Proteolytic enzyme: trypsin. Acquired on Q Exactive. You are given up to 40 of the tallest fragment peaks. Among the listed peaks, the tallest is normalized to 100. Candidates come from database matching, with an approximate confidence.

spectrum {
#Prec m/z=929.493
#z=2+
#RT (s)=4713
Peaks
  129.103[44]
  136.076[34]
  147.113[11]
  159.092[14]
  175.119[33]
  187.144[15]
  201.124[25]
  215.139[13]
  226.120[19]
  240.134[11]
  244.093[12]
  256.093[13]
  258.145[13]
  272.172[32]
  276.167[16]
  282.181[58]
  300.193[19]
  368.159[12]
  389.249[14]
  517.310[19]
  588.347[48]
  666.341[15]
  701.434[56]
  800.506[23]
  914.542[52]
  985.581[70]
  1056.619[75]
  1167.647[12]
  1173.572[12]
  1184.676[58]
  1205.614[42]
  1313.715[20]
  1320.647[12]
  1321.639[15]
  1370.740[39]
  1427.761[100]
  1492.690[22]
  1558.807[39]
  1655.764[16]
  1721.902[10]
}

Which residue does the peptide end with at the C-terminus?
R (arginine).

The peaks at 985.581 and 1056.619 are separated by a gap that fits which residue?
Gap 71.038: alanine (A), residue mass 71.037.

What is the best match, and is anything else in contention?
* ISVMGGEQAANVLAQITR - 99%

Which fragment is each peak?
175.119: y1
276.167: y2
389.249: y3
517.310: y4
588.347: y5
701.434: y6
800.506: y7
914.542: y8
985.581: y9
1056.619: y10
1184.676: y11
1313.715: y12
1370.740: y13
1427.761: y14
1558.807: y15
201.124: b2
300.193: b3
1167.647: y11-NH3
282.181: b3-H2O
187.144: int(IT-CO)
215.139: int(IT)
244.093: int(GGE)

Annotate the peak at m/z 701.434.
m/z 701.434 corresponds to y6, i.e. the last 6 residues (LAQITR), charge 1+.